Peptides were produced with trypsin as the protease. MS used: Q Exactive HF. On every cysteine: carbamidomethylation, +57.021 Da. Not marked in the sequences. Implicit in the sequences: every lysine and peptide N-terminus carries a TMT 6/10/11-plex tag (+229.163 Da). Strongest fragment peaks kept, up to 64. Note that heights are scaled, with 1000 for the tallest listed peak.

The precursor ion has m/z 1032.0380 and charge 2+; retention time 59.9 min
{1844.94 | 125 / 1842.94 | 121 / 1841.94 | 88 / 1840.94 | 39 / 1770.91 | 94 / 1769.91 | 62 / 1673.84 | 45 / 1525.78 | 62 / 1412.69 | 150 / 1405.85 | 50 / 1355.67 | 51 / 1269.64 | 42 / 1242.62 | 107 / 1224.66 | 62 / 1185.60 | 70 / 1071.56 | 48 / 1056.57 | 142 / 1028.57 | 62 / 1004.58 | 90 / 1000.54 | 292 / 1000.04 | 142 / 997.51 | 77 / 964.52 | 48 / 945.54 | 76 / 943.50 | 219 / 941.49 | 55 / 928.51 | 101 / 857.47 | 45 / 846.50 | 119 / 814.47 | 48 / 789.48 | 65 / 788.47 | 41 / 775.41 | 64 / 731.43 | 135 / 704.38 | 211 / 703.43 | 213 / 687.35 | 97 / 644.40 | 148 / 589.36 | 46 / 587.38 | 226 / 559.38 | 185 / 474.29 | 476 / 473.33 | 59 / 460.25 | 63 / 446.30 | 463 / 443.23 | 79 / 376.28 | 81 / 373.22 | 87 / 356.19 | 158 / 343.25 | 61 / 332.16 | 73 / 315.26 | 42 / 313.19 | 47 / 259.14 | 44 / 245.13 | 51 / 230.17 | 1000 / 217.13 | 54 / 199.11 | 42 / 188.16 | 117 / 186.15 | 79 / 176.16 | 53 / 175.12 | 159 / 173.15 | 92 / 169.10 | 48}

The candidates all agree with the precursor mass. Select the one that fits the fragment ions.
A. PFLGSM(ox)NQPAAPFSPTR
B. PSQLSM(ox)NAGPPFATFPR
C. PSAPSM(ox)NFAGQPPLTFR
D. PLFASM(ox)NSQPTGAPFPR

It's A: PFLGSM(ox)NQPAAPFSPTR. Count the b and y ions that match: 12 for A, 1 for B, 1 for C and 2 for D.

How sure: secure, 99%
Ion assignments: 175.12 -> y1; 373.22 -> y3; 460.25 -> y4; 704.38 -> y6; 775.41 -> y7; 943.50 -> y9; 1071.56 -> y10; 1185.60 -> y11; 474.29 -> b2; 587.38 -> b3; 644.40 -> b4; 731.43 -> b5; 259.14 -> y2-NH3; 356.19 -> y3-NH3; 443.23 -> y4-NH3; 687.35 -> y6-NH3; 1355.67 -> y13-CH4SO; 1412.69 -> y14-CH4SO; 1525.78 -> y15-CH4SO; 814.47 -> b6-CH4SO; 928.51 -> b7-CH4SO; 1056.57 -> b8-CH4SO; 1224.66 -> b10-CH4SO; 1769.91 -> b15-H2O; 446.30 -> a2; 559.38 -> a3; 703.43 -> a5; 1000.04 -> prec-CH4SO²⁺; 169.10 -> internal PA; 199.11 -> internal PT; 217.13 -> internal PF-CO; 245.13 -> internal PF; 332.16 -> internal PFS; 230.17 -> cleaved tag; 1000.54 -> prec-CH4SO²⁺+i; 1770.91 -> b15-H2O+i